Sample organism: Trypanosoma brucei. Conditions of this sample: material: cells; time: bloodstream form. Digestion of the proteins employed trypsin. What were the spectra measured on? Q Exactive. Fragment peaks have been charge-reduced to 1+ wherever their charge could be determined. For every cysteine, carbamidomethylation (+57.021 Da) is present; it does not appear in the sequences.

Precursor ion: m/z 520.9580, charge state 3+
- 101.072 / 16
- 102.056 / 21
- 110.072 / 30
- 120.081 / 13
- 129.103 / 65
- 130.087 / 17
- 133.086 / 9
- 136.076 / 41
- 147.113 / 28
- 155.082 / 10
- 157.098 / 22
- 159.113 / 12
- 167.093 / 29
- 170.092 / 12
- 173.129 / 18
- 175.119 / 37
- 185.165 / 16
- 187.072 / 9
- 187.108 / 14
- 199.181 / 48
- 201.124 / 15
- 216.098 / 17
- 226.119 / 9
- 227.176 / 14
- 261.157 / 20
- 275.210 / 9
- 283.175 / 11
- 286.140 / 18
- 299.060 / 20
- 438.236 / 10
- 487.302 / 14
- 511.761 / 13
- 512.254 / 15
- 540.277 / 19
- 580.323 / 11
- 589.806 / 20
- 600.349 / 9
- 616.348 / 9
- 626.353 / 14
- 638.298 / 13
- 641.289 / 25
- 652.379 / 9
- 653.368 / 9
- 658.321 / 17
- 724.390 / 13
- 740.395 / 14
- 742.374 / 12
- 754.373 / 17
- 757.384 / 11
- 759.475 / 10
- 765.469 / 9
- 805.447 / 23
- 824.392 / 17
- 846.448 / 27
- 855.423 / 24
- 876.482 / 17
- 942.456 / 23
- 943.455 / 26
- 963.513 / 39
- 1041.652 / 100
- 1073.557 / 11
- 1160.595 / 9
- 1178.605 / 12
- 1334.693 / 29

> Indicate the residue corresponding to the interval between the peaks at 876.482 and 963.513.
Observed 87.031, residue mass 87.032, matched to serine (S).

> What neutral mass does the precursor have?
1559.852 Da [(m/z − 1.00728) × 3].

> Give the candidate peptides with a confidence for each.
ILGVSQSASQSDIKK
Certainty: 99%
Not ruled out: n/a

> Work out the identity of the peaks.
147.113 y(1), 275.210 y(2), 805.447 y(7), 876.482 y(8), 963.513 y(9), 1178.605 y(11), 589.806 y(11) 2+, 1334.693 y(13), 724.390 y(14) 2+, 227.176 b(2), 129.103 y(1)-H2O, 130.087 y(1)-NH3, 1073.557 y(10)-H2O, 1160.595 y(11)-H2O, 199.181 a(2), 101.072 Imm-Q

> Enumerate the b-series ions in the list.
b2.

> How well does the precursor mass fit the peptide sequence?
Calc. m/z 520.9579, error +0.2 ppm.

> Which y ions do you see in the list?
y1, y2, y7, y8, y9, y11, y13 and y14.